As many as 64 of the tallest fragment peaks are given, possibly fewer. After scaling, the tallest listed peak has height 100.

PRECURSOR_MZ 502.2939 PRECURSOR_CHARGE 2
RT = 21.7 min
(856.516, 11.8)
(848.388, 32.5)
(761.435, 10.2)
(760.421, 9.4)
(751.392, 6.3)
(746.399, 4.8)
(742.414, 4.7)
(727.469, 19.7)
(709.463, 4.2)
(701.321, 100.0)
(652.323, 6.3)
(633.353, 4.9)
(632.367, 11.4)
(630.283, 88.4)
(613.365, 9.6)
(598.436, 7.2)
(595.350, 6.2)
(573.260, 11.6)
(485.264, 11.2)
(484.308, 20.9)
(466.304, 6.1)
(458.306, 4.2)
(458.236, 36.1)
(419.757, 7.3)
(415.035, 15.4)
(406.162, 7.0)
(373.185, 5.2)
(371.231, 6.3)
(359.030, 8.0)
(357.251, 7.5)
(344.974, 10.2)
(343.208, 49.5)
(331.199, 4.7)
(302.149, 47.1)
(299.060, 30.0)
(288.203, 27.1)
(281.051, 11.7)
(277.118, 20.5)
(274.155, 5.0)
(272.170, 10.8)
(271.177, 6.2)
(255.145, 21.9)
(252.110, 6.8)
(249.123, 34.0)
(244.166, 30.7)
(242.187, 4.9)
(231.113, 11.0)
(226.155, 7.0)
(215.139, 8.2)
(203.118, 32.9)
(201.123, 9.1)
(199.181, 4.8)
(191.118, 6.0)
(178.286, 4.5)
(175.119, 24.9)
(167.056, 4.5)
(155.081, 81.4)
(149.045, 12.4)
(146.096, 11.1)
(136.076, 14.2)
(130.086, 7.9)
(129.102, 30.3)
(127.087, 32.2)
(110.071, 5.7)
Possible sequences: {"FEELKIPK": 0.99}
Molecular formula: C48H78N10O13
Calculated monoisotopic mass: 1002.5750 Da
Share of listed intensity explained: 19%
Precursor neutral mass: 1002.573 Da
Explained peaks:
(856.516, 11.8) y(7)
(848.388, 32.5) unknown
(761.435, 10.2) unknown
(760.421, 9.4) b(6)
(751.392, 6.3) unknown
(746.399, 4.8) unknown
(742.414, 4.7) b(6)-H2O
(727.469, 19.7) y(6)
(709.463, 4.2) y(6)-H2O
(701.321, 100.0) unknown
(652.323, 6.3) unknown
(633.353, 4.9) unknown
(632.367, 11.4) unknown
(630.283, 88.4) unknown
(613.365, 9.6) unknown
(598.436, 7.2) y(5)
(595.350, 6.2) unknown
(573.260, 11.6) unknown
(485.264, 11.2) unknown
(484.308, 20.9) unknown
(466.304, 6.1) unknown
(458.306, 4.2) unknown
(458.236, 36.1) unknown
(419.757, 7.3) y(7)-H2O^2
(415.035, 15.4) unknown
(406.162, 7.0) b(3)
(373.185, 5.2) unknown
(371.231, 6.3) unknown
(359.030, 8.0) unknown
(357.251, 7.5) y(3)
(344.974, 10.2) unknown
(343.208, 49.5) unknown
(331.199, 4.7) unknown
(302.149, 47.1) unknown
(299.060, 30.0) unknown
(288.203, 27.1) unknown
(281.051, 11.7) unknown
(277.118, 20.5) b(2)
(274.155, 5.0) unknown
(272.170, 10.8) unknown
(271.177, 6.2) unknown
(255.145, 21.9) unknown
(252.110, 6.8) unknown
(249.123, 34.0) a(2)
(244.166, 30.7) y(2)
(242.187, 4.9) unknown
(231.113, 11.0) unknown
(226.155, 7.0) y(2)-H2O
(215.139, 8.2) unknown
(203.118, 32.9) unknown
(201.123, 9.1) unknown
(199.181, 4.8) unknown
(191.118, 6.0) unknown
(178.286, 4.5) unknown
(175.119, 24.9) unknown
(167.056, 4.5) unknown
(155.081, 81.4) unknown
(149.045, 12.4) unknown
(146.096, 11.1) unknown
(136.076, 14.2) unknown
(130.086, 7.9) y(1)-NH3
(129.102, 30.3) y(1)-H2O
(127.087, 32.2) unknown
(110.071, 5.7) unknown

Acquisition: The digesting enzyme was trypsin. Spectra were acquired by HCD fragmentation; the instrument was Orbitrap Fusion Lumos.